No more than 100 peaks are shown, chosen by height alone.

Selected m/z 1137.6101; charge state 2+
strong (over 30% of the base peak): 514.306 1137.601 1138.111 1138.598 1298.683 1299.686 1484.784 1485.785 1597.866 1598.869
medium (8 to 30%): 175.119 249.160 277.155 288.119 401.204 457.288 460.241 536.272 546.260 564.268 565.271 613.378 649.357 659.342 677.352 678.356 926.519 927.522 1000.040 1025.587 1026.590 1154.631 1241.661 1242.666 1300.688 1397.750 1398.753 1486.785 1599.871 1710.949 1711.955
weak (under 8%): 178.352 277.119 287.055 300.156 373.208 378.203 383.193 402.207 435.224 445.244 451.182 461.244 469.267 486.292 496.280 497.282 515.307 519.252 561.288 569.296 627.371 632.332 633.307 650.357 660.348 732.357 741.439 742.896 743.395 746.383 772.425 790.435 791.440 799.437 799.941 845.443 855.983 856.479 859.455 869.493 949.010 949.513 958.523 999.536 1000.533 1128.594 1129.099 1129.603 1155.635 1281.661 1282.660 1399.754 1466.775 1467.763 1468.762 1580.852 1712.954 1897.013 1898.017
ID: YLTGEIISVGSEVGQQVGPGKR
Confidence: 0.99
Lower-ranked matches: none in contention
Modifications: none
Precursor mass error: +1.8 ppm
Share of listed intensity explained: 82%
Cleavages seen: 18 of 21
Order not shown by the fragments: Y1-L2, P19-K21
Peak identities: 175.119: y1, 249.160: a2, 277.155: b2, 288.119: int(TGE), 300.156: int(GEI), 378.203: b3, 401.204: int(LTGE), 402.207: int(LTGE) isotope, 435.224: b4, 457.288: y4, 497.282: y5-NH3, 514.306: y5, 515.307: y5 isotope, 536.272: a5, 546.260: b5-H2O, 564.268: b5, 565.271: b5 isotope, 613.378: y6, 649.357: a6, 650.357: a6 isotope, 659.342: b6-H2O, 660.348: b6-H2O isotope, 677.352: b6, 678.356: b6 isotope, 741.439: y7, 742.896: y15 2+, 743.395: y15 2+ isotope, 772.425: b7-H2O, 790.435: b7, 791.440: b7 isotope, 799.437: y16 2+, 799.941: y16 2+ isotope, 855.983: y17 2+, 856.479: y17 2+ isotope, 859.455: b8-H2O, 869.493: y8, 926.519: y9, 927.522: y9 isotope, 949.010: y19 2+, 949.513: y19 2+ isotope, 958.523: b9-H2O, 999.536: y20 2+, 1000.040: y20 2+ isotope, 1000.533: y20 2+ 2nd isotope, 1025.587: y10, 1026.590: y10 isotope, 1128.594: parent-H2O 2+, 1129.099: parent-H2O 2+ isotope, 1129.603: parent-H2O 2+ 2nd isotope, 1154.631: y11, 1155.635: y11 isotope, 1241.661: y12, 1242.666: y12 isotope, 1281.661: y13-NH3, 1282.660: y13-NH3 isotope, 1298.683: y13, 1299.686: y13 isotope, 1300.688: y13 2nd isotope, 1397.750: y14, 1398.753: y14 isotope, 1399.754: y14 2nd isotope, 1466.775: y15-H2O, 1467.763: y15-NH3, 1468.762: y15-NH3 isotope, 1484.784: y15, 1485.785: y15 isotope, 1486.785: y15 2nd isotope, 1580.852: y16-NH3, 1597.866: y16, 1598.869: y16 isotope, 1599.871: y16 2nd isotope, 1710.949: y17, 1711.955: y17 isotope, 1712.954: y17 2nd isotope, 1897.013: y19, 1898.017: y19 isotope

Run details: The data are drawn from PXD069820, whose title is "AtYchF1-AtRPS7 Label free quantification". The material is from Arabidopsis thaliana. Label-free proteomics of Arabidopsis seedlings overexpressing AtYchF1 or AtRPS7 in their respective knockdown mutant backgrounds. Lines expressing interaction-deficient mutant forms are included to assess the functional significance of the YchF1–RPS7 interaction, with Columbia wild type as a control. Total protein from 11-day-old whole seedlings, chloroform-methanol precipitation, urea lysis, DTT/iodoacetamide, overnight tryptic digestion, C18 desalting; label-free LC-MS/MS on an Orbitrap Fusion Lumos. Sample details: material: whole seedlings; time: 11 days old. The protein sample was treated with trypsin for digestion. Mass spectrometer Orbitrap Fusion Lumos, fragmentation HCD.